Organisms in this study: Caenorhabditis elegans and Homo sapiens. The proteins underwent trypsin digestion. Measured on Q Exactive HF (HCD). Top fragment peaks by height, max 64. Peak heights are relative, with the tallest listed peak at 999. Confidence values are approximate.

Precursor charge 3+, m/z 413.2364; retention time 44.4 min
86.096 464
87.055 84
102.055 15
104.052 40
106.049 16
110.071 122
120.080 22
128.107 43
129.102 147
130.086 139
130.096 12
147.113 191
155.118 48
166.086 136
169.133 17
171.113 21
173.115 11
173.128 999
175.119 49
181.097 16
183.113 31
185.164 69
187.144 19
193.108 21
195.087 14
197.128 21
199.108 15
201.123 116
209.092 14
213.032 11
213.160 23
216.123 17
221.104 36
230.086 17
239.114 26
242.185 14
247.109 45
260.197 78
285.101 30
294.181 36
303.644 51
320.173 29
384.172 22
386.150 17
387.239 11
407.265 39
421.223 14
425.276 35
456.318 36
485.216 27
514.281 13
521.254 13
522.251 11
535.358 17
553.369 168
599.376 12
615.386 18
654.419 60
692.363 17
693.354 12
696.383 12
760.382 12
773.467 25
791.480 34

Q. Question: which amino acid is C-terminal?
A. The residue is lysine (K).

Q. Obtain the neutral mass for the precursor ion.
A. 1236.687 Da, where the mass equals 3 times (m/z − 1.00728).

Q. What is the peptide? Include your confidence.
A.
1. SLVM(ox)HTPPVLK (99%)

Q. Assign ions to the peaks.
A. 86.096 imm. L/I; 104.052 imm. M; 110.071 imm. H; 129.102 y1-H2O; 130.086 y1-NH3; 147.113 y1; 169.133 int(PV-CO); 171.113 int(TP-CO); 173.128 a2; 181.097 int(TP-H2O); 183.113 b2-H2O; 185.164 int(LV-CO); 197.128 int(PV); 199.108 int(TP); 201.123 b2; 213.160 int(LV); 221.104 int(HT-H2O); 239.114 int(HT); 242.185 y2-H2O; 247.109 int(VM(ox)); 260.197 y2; 285.101 int(M(ox)H); 294.181 int(PPV); 384.172 int(VM(ox)H); 386.150 int(M(ox)HT); 387.239 y7-H2O²⁺; 407.265 int(PPVL); 456.318 y4; 485.216 int(VM(ox)HT); 553.369 y5; 654.419 y6; 773.467 y7-H2O; 791.480 y7

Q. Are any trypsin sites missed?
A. Missed cleavages: none.

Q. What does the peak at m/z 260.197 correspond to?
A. m/z 260.197, ion y2, the last 2 residues (LK), charge 1+.